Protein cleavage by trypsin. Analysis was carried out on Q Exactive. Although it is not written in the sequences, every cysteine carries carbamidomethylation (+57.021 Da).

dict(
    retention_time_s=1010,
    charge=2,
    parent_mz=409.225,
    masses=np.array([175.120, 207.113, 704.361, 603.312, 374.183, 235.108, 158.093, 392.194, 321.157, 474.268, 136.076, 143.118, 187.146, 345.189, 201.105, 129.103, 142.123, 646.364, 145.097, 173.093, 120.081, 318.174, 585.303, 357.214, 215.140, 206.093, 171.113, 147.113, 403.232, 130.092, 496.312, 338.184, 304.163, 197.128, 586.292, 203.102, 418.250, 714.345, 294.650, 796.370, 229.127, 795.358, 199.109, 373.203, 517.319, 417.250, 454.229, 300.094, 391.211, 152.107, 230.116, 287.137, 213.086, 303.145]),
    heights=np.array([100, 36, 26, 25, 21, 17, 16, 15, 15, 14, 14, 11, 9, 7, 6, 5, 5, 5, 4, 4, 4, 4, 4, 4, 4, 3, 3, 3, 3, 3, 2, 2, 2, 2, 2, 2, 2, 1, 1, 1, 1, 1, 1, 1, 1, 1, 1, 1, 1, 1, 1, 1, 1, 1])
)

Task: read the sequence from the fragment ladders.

From precursor m/z 409.225 and charge 2+, the neutral mass comes to 816.435 Da.

From the C-terminus, the y series, with water plus one proton (19.018) as its origin:
y1 175.120: +156.102 = R
y2 304.163: +129.043 = E
y3 403.232: +99.069 = V
y4 474.268: +71.036 = A
y5 603.312: +129.044 = E
y6 704.361: +101.049 = T
The last y ion falls 113.08 short of MH+, which corresponds to L/I

The peptide that matches is ITEAVER, with a calculated mass of 816.434 Da. The mass differences alone cannot distinguish L from I.

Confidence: 99%
Ions assigned: y1 (175.120), y2 (304.163), y3 (403.232), y4 (474.268), y5 (603.312), y6 (704.361), b2 (215.140), y1-NH3 (158.093), y2-NH3 (287.137), y4-NH3++ (229.127), y5-H2O (585.303), b2-H2O (197.128), a2 (187.146), internal-AV-CO (143.118), internal-AV (171.113)